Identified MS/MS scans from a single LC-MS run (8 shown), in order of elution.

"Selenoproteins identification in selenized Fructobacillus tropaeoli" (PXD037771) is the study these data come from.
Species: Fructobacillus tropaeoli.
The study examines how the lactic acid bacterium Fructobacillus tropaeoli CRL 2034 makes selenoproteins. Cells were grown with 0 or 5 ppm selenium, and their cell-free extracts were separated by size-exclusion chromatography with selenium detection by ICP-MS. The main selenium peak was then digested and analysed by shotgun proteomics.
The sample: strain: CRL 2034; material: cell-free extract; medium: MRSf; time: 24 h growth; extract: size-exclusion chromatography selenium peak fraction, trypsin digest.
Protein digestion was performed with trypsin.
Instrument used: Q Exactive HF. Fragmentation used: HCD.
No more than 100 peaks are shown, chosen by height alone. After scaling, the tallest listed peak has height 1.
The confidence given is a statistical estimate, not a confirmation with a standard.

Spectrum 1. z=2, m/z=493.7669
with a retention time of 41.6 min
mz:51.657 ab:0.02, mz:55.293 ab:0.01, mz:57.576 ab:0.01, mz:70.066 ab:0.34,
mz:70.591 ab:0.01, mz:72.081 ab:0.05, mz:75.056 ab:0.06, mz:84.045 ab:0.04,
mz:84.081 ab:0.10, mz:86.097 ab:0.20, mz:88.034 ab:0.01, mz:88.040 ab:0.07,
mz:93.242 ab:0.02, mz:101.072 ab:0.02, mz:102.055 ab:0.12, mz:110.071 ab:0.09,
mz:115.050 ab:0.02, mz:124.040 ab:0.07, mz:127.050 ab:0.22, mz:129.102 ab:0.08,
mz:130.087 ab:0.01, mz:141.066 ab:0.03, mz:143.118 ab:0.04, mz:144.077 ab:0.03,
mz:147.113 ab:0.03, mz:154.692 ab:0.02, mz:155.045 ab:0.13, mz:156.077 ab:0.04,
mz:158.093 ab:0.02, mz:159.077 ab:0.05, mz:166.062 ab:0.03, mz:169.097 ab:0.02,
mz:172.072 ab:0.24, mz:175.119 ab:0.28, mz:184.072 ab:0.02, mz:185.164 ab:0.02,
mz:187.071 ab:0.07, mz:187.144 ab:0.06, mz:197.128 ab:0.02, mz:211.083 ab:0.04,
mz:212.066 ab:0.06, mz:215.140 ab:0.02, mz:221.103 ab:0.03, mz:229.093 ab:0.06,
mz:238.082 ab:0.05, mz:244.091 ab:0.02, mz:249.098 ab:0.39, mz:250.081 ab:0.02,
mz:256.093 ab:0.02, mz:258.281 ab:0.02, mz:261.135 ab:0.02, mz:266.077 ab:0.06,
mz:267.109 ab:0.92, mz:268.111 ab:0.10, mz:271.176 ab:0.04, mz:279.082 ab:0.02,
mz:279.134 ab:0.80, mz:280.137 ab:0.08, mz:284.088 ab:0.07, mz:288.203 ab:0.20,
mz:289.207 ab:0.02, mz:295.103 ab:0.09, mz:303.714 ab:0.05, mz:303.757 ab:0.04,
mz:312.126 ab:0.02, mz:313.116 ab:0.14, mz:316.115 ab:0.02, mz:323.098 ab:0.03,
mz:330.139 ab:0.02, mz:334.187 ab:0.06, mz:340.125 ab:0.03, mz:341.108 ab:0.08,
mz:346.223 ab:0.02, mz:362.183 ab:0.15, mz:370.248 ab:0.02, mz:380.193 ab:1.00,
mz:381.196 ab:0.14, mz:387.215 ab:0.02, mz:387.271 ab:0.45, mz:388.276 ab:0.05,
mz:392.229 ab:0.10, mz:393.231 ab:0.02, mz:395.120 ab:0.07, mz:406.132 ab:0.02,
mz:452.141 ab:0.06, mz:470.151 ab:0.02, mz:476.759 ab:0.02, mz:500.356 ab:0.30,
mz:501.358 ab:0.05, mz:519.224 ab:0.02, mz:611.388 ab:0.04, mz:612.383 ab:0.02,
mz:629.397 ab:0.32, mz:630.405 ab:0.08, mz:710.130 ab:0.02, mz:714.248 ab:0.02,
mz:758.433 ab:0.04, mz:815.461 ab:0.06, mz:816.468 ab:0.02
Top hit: GNGEEIVIR
Posterior probability: 99%
Other contenders: none found
Formula: C41H71N13O15 | Theoretical neutral mass: 985.5193 Da | Backbone bonds with an ion: 7 of 8 | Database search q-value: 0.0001 | From protein: UvrABC system protein A (uvrA, A0ABN9YX64)
Fragment assignments: immonium V 72.081, immonium E-H2O 84.045, immonium L/I 86.097, immonium E 102.055, a2 144.077, b2-NH3 155.045, y1-NH3 158.093, b2 172.072, y1 175.119, b3-H2O 211.083, b3-NH3 212.066, b3 229.093, y2-NH3 271.176, y2 288.203, y2 13C 289.207, int(GEE) 316.115, b4-H2O 340.125, b4-NH3 341.108, y3-NH3 370.248, y3 387.271, y3 13C 388.276, b5-NH3 470.151, y4 500.356, y4 13C 501.358, y5-H2O 611.388, y5 629.397, y5 13C 630.405, y6 758.433, y7 815.461, y7 13C 816.468

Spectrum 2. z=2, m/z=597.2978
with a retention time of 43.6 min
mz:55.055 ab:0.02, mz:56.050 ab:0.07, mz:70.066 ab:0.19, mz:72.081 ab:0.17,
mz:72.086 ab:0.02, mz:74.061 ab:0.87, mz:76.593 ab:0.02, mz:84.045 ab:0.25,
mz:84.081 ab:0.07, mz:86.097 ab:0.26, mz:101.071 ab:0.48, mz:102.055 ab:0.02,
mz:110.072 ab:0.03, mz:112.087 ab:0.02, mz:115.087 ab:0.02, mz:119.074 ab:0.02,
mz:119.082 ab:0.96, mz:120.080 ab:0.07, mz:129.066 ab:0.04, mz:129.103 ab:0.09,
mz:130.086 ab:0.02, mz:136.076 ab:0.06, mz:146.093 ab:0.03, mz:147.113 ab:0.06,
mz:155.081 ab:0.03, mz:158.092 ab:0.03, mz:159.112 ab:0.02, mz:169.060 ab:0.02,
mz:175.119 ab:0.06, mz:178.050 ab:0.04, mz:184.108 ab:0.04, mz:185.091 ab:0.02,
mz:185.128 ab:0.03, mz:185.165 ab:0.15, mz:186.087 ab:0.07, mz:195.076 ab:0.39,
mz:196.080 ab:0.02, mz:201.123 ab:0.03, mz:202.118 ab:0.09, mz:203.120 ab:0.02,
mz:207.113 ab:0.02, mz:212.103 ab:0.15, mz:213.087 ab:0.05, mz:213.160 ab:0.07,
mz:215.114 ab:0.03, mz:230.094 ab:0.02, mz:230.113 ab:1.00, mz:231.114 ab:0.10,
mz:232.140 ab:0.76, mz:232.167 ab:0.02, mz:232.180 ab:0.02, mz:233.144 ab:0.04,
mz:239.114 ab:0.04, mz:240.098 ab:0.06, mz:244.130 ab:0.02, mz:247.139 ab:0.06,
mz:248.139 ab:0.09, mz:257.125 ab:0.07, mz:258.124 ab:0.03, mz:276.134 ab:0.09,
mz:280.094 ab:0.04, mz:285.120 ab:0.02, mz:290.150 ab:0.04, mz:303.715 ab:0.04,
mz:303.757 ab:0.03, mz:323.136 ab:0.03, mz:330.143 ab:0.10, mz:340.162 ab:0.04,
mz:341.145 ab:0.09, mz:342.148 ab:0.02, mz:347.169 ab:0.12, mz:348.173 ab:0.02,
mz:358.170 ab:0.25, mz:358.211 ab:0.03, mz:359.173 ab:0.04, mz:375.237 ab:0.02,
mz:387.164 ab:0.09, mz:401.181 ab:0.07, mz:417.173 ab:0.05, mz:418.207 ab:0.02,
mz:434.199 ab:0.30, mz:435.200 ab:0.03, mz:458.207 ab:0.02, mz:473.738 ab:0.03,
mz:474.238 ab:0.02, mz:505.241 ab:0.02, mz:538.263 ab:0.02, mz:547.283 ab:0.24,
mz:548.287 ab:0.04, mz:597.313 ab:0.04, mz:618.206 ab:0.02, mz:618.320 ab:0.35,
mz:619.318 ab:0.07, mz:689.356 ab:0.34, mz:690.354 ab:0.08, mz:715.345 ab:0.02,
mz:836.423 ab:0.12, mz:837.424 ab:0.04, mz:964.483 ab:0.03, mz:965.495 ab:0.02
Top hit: TQQFAALSDGR
Posterior probability: 99%
Other contenders: none found
Formula: C50H80N16O18 | Theoretical neutral mass: 1192.5836 Da | Backbone bonds with an ion: 9 of 10 | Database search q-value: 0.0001
Fragment assignments: a1 74.061, immonium Q-NH3 84.045, immonium L/I 86.097, immonium Q 101.071, immonium R-NH3 112.087, immonium F 120.080, y1-NH3 158.092, y1 175.119, int(AL) 185.128, int(LS) 201.123, a2 202.118, a2 13C 203.120, b2-H2O 212.103, b2-NH3 213.087, y2-NH3 215.114, b2 230.113, b2 13C 231.114, y2 232.140, y2 13C 233.144, int(QF-CO) 248.139, int(QQ) 257.125, int(QF) 276.134, int(FAA) 290.150, y3-NH3 330.143, b3-H2O 340.162, b3-NH3 341.145, b3-NH3 13C 342.148, y3 347.169, y3 13C 348.173, b3 358.170, b3 13C 359.173, y4-NH3 417.173, int(QFAA) 418.207, y4 434.199, y4 13C 435.200, y9-H2O²⁺ 473.738, y9-H2O²⁺ 13C 474.238, b4 505.241, y10-NH3²⁺ 538.263, y5 547.283, y5 13C 548.287, y6 618.320, y6 13C 619.318, y7 689.356, y7 13C 690.354, y8 836.423, y8 13C 837.424, y9 964.483, y9 13C 965.495

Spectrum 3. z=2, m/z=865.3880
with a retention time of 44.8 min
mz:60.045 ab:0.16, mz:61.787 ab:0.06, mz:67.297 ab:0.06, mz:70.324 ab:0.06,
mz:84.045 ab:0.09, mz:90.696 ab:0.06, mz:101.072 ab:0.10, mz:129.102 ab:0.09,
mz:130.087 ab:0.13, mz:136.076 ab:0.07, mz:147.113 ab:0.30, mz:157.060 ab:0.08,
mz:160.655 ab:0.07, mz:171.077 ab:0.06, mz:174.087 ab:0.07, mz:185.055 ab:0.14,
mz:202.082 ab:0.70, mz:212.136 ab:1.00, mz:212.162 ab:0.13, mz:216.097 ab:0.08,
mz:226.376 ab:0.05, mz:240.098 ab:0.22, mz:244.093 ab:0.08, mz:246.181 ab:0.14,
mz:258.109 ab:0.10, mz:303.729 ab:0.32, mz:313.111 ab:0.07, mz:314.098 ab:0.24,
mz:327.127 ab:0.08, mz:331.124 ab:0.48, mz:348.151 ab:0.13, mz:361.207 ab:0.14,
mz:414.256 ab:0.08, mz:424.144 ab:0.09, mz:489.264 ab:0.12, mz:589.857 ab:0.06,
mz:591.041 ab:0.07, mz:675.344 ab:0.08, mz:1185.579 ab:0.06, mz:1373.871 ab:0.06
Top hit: SNEQSTSGYTWQDVK
Posterior probability: 99%
Other contenders: none found
Formula: C73H108N20O29 | Theoretical neutral mass: 1728.7591 Da | Backbone bonds with an ion: 7 of 14 | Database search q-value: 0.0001
Fragment assignments: a1 60.045, immonium E-H2O 84.045, immonium Q 101.072, y1-H2O 129.102, y1-NH3 130.087, immonium Y 136.076, y1 147.113, a2 174.087, b2-NH3 185.055, b2 202.082, int(QS) 216.097, int(EQ-H2O) 240.098, int(NE) 244.093, y2 246.181, int(EQ) 258.109, b3-H2O 313.111, b3-NH3 314.098, b3 331.124, y3 361.207, y4 489.264, y5 675.344

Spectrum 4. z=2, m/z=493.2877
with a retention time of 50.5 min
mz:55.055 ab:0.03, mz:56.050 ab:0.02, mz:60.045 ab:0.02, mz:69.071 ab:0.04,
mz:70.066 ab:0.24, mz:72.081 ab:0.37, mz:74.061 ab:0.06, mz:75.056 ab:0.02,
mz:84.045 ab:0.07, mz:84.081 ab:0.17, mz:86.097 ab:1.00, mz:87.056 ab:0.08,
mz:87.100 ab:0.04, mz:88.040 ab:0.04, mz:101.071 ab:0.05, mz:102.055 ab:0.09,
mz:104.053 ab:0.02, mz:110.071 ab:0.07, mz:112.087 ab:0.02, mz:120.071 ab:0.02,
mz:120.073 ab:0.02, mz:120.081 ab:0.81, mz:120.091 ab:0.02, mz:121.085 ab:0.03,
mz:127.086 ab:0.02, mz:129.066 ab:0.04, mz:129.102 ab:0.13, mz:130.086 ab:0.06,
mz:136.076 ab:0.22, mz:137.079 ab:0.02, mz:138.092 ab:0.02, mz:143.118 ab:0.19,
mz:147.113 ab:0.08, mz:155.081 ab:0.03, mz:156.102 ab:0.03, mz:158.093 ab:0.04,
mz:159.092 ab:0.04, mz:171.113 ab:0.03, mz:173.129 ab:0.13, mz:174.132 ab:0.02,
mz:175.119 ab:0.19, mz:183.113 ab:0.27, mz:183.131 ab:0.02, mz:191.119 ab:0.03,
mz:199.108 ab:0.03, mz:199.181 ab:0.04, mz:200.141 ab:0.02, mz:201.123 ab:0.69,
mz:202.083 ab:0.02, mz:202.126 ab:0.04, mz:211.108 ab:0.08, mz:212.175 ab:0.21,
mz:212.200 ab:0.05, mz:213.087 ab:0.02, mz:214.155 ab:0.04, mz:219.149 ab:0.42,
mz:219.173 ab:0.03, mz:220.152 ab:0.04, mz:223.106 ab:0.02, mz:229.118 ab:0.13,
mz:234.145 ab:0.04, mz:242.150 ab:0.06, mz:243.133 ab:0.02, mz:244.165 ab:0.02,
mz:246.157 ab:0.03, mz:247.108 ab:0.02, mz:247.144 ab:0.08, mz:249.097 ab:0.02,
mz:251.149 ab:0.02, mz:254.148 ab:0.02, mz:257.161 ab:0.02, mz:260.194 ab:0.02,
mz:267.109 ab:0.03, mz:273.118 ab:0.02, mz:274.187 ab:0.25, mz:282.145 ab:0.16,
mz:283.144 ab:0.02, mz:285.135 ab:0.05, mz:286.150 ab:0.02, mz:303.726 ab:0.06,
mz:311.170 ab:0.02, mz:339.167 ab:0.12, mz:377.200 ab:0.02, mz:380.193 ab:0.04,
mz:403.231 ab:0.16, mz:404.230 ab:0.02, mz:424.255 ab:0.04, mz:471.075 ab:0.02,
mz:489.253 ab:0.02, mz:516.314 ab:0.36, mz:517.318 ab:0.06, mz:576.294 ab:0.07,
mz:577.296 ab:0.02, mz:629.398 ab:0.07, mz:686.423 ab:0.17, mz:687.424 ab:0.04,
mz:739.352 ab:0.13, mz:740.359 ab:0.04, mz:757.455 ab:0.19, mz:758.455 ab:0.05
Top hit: EVAGIIEVR
Posterior probability: 99%
Other contenders: none found
Formula: C43H76N12O14 | Theoretical neutral mass: 984.5604 Da | Backbone bonds with an ion: 7 of 8 | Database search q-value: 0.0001 | From protein: DNA topoisomerase 4 subunit A (parC, A0ABN9YJ13)
Fragment assignments: immonium V 72.081, immonium E-H2O 84.045, immonium L/I 86.097, immonium L/I 13C 87.100, int(AG-CO) 101.071, a1 102.055, immonium R-NH3 112.087, int(AG) 129.066, int(VA-CO) 143.118, y1-NH3 158.093, int(VA) 171.113, y1 175.119, a2 201.123, a2 13C 202.126, b2-H2O 211.108, b2 229.118, int(AGI) 242.150, int(IE) 243.133, y2-NH3 257.161, y2 274.187, b3-H2O 282.145, b4-H2O 339.167, y3 403.231, y3 13C 404.230, y4 516.314, y4 13C 517.318, y5 629.398, y6 686.423, y6 13C 687.424, y7 757.455, y7 13C 758.455

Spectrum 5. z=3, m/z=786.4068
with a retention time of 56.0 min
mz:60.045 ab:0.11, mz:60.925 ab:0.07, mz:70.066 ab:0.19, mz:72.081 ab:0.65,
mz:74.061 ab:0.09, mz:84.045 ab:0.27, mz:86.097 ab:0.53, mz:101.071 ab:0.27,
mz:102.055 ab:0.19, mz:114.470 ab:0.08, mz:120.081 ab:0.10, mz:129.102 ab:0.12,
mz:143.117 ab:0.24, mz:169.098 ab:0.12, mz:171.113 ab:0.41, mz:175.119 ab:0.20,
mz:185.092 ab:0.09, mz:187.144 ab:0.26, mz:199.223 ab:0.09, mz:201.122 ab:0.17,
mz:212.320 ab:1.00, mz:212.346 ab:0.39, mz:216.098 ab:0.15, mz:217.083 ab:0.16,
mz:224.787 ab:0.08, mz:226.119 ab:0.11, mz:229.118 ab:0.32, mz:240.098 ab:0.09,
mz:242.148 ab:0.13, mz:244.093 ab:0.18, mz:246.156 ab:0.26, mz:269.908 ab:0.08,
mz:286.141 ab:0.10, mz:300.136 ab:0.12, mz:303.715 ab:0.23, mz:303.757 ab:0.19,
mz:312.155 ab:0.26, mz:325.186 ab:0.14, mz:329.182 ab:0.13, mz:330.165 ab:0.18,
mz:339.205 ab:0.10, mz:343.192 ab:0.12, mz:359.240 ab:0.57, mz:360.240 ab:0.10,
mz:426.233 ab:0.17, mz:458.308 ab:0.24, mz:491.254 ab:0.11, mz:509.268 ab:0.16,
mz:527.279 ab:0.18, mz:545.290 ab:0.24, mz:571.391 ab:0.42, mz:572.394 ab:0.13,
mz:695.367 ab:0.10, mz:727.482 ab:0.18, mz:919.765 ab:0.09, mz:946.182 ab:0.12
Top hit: VAATTTPAMAQSEEQNGVLVIAR
Posterior probability: 90%
Other contenders: none found
Formula: C99H169N29O35S | Theoretical neutral mass: 2356.2057 Da | Backbone bonds with an ion: 9 of 22 | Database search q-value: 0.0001 | From protein: Exopolysaccharide export protein/domain GumC/Wzc1 (GumC) (R53137_KAKDMLNK_00104, A0ABN9YNG7)
Fragment assignments: immonium S 60.045, immonium P 70.066, immonium V 72.081, immonium T 74.061, immonium E-H2O 84.045, immonium L/I 86.097, immonium Q 101.071, immonium E 102.055, a2 143.117, int(PA) 169.098, b2 171.113, y1 175.119, int(QS) 216.098, int(SE) 217.083, b3 242.148, y2 246.156, int(PAM) 300.136, b4-H2O 325.186, y3 359.240, y3 13C 360.240, b5-H2O 426.233, y4 458.308, b6-H2O 527.279, b6 545.290, y5 571.391, y5 13C 572.394, b8-H2O 695.367, y7 727.482

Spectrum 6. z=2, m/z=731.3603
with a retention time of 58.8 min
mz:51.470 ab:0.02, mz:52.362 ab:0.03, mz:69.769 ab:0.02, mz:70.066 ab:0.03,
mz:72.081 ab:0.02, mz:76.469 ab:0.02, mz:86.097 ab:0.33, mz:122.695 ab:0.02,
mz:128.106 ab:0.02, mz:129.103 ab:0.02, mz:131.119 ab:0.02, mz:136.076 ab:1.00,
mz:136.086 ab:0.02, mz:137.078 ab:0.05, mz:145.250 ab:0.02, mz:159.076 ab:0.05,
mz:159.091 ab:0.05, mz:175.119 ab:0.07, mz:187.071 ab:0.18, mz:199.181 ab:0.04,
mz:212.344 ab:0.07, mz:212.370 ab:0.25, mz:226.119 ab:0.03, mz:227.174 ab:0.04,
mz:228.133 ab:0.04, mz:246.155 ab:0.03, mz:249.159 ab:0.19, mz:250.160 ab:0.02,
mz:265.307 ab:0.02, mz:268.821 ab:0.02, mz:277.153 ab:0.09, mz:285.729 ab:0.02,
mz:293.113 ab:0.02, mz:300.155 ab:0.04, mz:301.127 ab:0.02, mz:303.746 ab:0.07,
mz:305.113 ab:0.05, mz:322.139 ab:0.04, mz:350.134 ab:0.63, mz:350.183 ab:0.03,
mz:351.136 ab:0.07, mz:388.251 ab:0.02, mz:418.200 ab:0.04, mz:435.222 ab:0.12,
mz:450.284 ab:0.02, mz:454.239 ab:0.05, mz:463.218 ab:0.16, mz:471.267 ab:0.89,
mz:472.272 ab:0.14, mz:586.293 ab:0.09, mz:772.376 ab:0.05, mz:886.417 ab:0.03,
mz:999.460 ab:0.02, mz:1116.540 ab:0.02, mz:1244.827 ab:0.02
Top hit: GEYIINWDPQAR
Posterior probability: 99%
Other contenders: none found
Formula: C66H96N18O20 | Theoretical neutral mass: 1460.7048 Da | Backbone bonds with an ion: 9 of 11 | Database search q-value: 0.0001 | From protein: Valine--tRNA ligase (valS, A0A3F3GZL7)
Fragment assignments: immonium P 70.066, immonium L/I 86.097, immonium Y 136.076, immonium Y 13C 137.078, a2 159.076, immonium W 159.091, y1 175.119, b2 187.071, int(II-CO) 199.181, int(PQ) 226.119, int(II) 227.174, int(IN) 228.133, y2 246.155, int(YI-CO) 249.159, int(YI-CO) 13C 250.160, int(YI) 277.153, int(EY) 293.113, int(NW) 301.127, a3 322.139, b3 350.134, b3 13C 351.136, a4 435.222, y4-NH3 454.239, b4 463.218, y4 471.267, y4 13C 472.272, y5 586.293, y6 772.376, y7 886.417

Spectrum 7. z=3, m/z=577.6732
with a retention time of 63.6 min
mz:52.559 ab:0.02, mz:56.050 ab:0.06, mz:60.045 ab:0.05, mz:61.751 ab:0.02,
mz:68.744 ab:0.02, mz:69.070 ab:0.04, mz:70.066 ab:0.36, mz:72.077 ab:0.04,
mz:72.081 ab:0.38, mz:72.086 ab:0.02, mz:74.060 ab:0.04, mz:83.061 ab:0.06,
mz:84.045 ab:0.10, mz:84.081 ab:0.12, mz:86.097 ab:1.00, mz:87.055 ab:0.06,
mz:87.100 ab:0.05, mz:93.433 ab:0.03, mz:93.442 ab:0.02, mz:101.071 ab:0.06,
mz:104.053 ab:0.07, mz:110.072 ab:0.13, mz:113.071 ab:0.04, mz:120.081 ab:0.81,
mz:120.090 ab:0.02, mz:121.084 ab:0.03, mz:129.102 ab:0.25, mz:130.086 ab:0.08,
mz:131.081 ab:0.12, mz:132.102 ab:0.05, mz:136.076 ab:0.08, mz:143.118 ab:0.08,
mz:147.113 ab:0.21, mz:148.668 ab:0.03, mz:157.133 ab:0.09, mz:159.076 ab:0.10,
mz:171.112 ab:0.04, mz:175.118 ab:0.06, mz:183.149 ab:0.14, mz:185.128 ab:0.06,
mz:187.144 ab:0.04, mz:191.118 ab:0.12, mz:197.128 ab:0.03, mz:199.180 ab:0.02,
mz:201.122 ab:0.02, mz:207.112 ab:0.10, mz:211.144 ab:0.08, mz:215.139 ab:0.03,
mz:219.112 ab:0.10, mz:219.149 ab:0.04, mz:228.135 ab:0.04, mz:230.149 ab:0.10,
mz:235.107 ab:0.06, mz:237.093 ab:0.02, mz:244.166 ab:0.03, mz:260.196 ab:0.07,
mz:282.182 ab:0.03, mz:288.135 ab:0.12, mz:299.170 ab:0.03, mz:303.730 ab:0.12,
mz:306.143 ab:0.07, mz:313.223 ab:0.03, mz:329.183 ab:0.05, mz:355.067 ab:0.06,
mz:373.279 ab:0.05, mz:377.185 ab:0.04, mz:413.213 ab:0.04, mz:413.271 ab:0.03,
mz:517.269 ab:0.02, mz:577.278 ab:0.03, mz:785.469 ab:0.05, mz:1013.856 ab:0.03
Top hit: ASFALGGITKPTVDLLK
Posterior probability: 90%
Other contenders: none found
Formula: C80H135N19O23 | Theoretical neutral mass: 1729.9978 Da | Backbone bonds with an ion: 7 of 16 | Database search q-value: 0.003
Fragment assignments: immonium S 60.045, immonium P 70.066, immonium V 72.081, y1²⁺ 74.060, immonium K-NH3 84.081, immonium L/I 86.097, immonium L/I 13C 87.100, immonium F 120.081, immonium F 13C 121.084, y1-H2O 129.102, y1-NH3 130.086, a2 131.081, int(LG-CO) 143.118, y1 147.113, int(AL-CO) 157.133, b2 159.076, int(LG) 171.112, int(AL) 185.128, y3²⁺ 187.144, int(FA-CO) 191.118, int(IT-H2O) 197.128, int(TV) 201.122, int(SF-CO) 207.112, int(IT) 215.139, int(FA) 219.112, int(LGG) 228.135, int(TK) 230.149, int(SF) 235.107, y2 260.196, b3-H2O 288.135, int(ALGG) 299.170, b3 306.143, int(GGIT) 329.183, y3 373.279, b4 377.185, y7 785.469

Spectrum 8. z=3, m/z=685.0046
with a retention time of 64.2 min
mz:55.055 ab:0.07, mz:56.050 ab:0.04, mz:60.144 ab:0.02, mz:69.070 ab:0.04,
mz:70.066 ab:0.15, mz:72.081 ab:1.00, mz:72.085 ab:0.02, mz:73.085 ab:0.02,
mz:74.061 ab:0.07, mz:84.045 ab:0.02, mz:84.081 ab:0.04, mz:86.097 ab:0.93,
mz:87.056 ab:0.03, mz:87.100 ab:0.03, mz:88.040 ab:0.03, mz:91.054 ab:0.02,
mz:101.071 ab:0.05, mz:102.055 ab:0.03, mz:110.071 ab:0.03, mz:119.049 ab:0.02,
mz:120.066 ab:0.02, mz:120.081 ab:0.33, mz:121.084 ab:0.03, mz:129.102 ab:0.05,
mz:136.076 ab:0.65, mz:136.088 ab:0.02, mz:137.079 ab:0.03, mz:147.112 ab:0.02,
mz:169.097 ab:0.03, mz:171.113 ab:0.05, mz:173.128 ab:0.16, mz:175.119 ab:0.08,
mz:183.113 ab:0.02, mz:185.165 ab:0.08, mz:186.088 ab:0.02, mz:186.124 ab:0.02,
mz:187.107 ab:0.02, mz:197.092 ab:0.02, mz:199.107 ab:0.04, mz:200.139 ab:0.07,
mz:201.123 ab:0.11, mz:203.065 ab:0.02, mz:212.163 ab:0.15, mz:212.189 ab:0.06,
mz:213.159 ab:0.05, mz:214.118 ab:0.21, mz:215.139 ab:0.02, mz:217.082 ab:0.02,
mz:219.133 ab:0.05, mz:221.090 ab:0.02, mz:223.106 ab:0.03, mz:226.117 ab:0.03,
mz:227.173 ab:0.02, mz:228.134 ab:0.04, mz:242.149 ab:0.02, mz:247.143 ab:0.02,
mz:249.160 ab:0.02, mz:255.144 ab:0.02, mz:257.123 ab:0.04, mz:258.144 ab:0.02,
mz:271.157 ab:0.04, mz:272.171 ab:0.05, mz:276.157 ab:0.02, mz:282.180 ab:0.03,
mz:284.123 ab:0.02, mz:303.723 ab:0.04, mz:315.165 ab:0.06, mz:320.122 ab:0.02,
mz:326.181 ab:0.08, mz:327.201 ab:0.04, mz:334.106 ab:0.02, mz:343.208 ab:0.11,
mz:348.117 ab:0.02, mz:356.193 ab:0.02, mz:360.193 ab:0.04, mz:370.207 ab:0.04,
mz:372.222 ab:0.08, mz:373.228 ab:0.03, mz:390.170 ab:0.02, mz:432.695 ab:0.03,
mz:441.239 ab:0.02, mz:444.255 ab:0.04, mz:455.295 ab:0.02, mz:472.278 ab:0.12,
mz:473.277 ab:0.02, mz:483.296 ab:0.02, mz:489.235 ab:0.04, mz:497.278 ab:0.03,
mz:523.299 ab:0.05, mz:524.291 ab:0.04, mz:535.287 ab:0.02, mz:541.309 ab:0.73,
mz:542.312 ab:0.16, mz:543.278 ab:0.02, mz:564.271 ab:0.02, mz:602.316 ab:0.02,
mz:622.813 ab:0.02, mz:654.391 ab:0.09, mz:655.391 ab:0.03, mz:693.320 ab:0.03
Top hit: VIM(ox)ELM(ox)DAVDSYIPTPAR
Posterior probability: 98%
Other contenders: none found
Formula: C89H145N21O30S2 | Theoretical neutral mass: 2051.9908 Da | Backbone bonds with an ion: 9 of 17 | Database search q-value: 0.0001 | From protein: Elongation factor Tu (tuf, A0A3F3H228)
Fragment assignments: immonium P 70.066, immonium V 72.081, immonium V 13C 73.085, immonium T 74.061, immonium E-H2O 84.045, immonium L/I 86.097, immonium L/I 13C 87.100, immonium D 88.040, immonium E 102.055, immonium Y 136.076, immonium Y 13C 137.079, int(PA) 169.097, int(AV) 171.113, y1 175.119, a2 185.165, int(PT) 199.107, int(DS) 203.065, b2 213.159, y4-NH3²⁺ 214.118, y5²⁺ 271.157, y3-NH3 326.181, int(M(ox)DA) 334.106, y3 343.208, b3 360.193, int(IM(ox)E) 390.170, y4 444.255, b4 489.235, y5-H2O 523.299, y5 541.309, y5 13C 542.312, b5 602.316, y6 654.391, y6 13C 655.391